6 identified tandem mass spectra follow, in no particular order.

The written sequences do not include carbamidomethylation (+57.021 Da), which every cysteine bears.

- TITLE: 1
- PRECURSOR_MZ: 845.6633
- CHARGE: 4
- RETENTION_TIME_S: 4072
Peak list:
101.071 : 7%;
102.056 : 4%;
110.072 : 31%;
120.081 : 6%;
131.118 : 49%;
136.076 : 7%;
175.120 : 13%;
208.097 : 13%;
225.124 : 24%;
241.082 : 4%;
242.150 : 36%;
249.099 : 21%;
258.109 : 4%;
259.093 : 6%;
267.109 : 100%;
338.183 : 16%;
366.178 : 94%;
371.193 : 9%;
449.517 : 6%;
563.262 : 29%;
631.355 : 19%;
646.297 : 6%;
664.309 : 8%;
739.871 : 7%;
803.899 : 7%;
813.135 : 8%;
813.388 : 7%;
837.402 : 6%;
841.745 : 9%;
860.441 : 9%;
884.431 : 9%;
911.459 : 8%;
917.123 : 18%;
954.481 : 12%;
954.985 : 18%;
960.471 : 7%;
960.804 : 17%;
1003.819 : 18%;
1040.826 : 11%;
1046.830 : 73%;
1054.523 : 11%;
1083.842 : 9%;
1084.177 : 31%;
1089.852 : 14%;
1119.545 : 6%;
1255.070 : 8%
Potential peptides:
1. LQEEMVQREEAESTLQSFRQDVDNASLAR (90%)
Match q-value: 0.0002 | Residues the ladder does not order: L1-Q2, V6-E10, A11-E12, S13-T14, S17-Q20, D21-D23, N24-A28
Fragment assignments: immonium Q 101.071; immonium E 102.056; immonium F 120.081; y1 175.120; b2-NH3 225.124; b2 242.150; b3 371.193; y6 631.355; y13++ 739.871; y14++ 803.899; y15++ 860.441; y24+++ 917.123; y17++ 954.481; y17++ iso1 954.985; y9 960.471; y25+++ 960.804; y26+++ 1003.819; y27+++ 1046.830; y19++ 1054.523

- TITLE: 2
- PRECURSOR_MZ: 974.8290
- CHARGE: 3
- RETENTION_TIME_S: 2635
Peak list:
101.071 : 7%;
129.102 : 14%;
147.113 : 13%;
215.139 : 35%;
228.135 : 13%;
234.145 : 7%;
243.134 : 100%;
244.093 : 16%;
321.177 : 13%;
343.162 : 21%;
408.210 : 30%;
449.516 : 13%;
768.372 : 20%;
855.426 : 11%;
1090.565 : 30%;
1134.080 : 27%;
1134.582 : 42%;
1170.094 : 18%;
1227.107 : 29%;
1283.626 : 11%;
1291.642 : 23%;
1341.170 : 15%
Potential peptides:
1. IEVQDASGGTTALRPSASTQALSSSVSSSK (90%)
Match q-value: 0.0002 | Protein match: DNA damage-binding protein 1 (DDB1, A0A9L0SEP4) | Residues the ladder does not order: I1-E2, V3-Q4, D5-A6, G8-L22, S23-V26
Fragment assignments: immonium Q 101.071; y1-H2O 129.102; y1 147.113; a2 215.139; internal-VQ 228.135; y2 234.145; b2 243.134; internal-QD 244.093; y3 321.177; internal-VQD 343.162; y4 408.210; y8 768.372; y23++ 1090.565; y24++ 1134.080; y24++ iso1 1134.582; y26++ 1227.107

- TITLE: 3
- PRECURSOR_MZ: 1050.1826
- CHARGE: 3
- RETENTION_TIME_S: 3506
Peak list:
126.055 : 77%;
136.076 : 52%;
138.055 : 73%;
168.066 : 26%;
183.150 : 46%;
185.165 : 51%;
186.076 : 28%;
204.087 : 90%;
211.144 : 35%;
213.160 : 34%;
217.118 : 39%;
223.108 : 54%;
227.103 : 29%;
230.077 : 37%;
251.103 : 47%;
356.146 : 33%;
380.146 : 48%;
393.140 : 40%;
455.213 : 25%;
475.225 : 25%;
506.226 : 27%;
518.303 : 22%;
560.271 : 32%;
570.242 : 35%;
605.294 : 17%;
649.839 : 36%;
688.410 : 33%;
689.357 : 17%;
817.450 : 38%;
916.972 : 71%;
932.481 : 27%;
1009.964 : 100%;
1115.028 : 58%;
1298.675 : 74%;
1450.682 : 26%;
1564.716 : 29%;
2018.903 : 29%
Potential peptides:
1. VLDNYLTTPLPEEVDETSAEDEGISQRK (90%)
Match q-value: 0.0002 | Protein match: Chloride intracellular channel protein 1 (CLIC1, F6ZHQ5) | Residues the ladder does not order: V1-L2, D3-Y5, L6-T8, P9-L10, P11-V14, D15-E20, G23-I24, S25-K28
Fragment assignments: immonium Y 136.076; a2 185.165; b2 213.160; internal-PEE 356.146; internal-DNY 393.140; internal-PEEV 455.213; internal-LDNY 506.226; y4 518.303; internal-PEEVD 570.242; b5 605.294; y6 688.410; y7 817.450; y8 932.481; y18++ 1009.964; y20++ 1115.028; y14 1564.716; y18 2018.903

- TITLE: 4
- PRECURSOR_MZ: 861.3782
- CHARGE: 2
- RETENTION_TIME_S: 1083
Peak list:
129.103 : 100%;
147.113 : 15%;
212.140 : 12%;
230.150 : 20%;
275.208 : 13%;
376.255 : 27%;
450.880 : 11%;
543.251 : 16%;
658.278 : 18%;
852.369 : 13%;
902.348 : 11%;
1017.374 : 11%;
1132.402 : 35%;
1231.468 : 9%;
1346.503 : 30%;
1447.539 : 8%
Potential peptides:
1. RAAEDDEDDDVDTKK (99%)
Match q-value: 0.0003 | Residues the ladder does not order: R1-D5, E7-D8
Fragment assignments: y1-H2O 129.103; y1 147.113; internal-TK-H2O 212.140; internal-TK 230.150; y2 275.208; y3 376.255; b5 543.251; b6 658.278; parent-H2O++ 852.369; b8 902.348; b9 1017.374; b10 1132.402; b11 1231.468; b12 1346.503; b13 1447.539

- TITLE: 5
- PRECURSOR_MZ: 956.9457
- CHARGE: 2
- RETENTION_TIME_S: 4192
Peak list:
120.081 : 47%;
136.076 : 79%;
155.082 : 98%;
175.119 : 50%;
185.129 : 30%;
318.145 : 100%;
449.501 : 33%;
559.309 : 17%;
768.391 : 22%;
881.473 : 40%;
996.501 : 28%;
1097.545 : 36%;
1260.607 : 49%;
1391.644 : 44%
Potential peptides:
1. GFPGYMYTDLSTIYER (90%)
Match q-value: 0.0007 | Protein match: Vacuolar proton pump subunit B (ATP6V1B2, F6Y4J0) | Residues the ladder does not order: G1-Y5, S11-E15
Fragment assignments: immonium F 120.081; immonium Y 136.076; internal-PG 155.082; y1 175.119; internal-PGY 318.145; y6 768.391; y7 881.473; y8 996.501; y9 1097.545; y10 1260.607; y11 1391.644

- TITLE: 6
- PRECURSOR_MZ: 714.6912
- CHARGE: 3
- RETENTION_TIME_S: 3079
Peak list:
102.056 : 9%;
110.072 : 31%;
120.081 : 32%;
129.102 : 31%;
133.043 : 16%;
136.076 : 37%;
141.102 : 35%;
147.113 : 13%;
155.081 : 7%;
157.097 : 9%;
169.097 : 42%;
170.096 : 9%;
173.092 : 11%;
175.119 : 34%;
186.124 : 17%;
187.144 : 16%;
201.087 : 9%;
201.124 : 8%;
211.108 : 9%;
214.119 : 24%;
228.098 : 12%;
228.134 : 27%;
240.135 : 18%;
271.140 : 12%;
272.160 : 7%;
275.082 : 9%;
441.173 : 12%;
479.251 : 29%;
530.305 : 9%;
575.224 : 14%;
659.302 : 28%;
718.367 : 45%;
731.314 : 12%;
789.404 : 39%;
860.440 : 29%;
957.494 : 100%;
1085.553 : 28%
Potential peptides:
1. SNCNVGVINVGAPAAGMNAAVR (90%)
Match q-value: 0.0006 | Protein match: ATP-dependent 6-phosphofructokinase (PFKP, A0A5F5PZA2) | Residues the ladder does not order: S1-V5, G6-V7, I8-V10, G11-A12, G16-M17, N18-V21
Fragment assignments: internal-VG-CO 129.102; immonium C(cam) 133.043; internal-AP-CO 141.102; internal-VG 157.097; internal-AP 169.097; y1 175.119; internal-NV-CO 186.124; internal-NV 214.119; internal-IN 228.134; internal-APA 240.135; internal-NVG 271.140; internal-NC 275.082; y10++ 479.251; y5 530.305; b5 575.224; y7 718.367; b7 731.314; y8 789.404; y9 860.440; y10 957.494; y12 1085.553

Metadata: The sample was obtained from Equus caballus. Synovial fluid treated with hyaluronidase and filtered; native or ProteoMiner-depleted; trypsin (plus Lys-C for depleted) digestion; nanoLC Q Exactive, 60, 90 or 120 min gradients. Digested with trypsin. These spectra were measured on Q Exactive.